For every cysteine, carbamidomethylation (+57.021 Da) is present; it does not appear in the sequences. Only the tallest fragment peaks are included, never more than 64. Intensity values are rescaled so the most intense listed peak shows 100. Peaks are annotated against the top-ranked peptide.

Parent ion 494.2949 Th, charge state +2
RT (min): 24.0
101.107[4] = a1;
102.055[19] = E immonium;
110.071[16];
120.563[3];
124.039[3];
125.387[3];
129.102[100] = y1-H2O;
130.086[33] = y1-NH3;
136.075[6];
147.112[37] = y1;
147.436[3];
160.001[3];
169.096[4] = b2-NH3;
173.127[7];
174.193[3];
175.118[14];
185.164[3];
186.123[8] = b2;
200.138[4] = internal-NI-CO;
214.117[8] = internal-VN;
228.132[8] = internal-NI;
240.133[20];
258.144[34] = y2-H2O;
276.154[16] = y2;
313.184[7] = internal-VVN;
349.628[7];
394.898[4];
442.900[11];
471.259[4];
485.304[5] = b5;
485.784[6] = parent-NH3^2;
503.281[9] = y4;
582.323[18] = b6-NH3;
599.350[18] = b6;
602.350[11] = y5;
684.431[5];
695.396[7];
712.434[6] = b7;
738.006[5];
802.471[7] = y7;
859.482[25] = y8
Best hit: KGTVVNIEK, 0.99
Calculated mass: 986.5760 Da
Explained intensity: 75%
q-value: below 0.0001
Protein match: Cell division protein FtsA (ftsA, A0AA87NKH5)
Location: 43-51
Neutral mass: 986.575 Da
Order not shown by the fragments: T3-V4

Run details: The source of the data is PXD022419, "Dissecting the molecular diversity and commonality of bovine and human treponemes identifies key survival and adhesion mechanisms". Sample conditions: material: cell pellet. Enzyme used for proteolysis: trypsin. Measured on Q Exactive.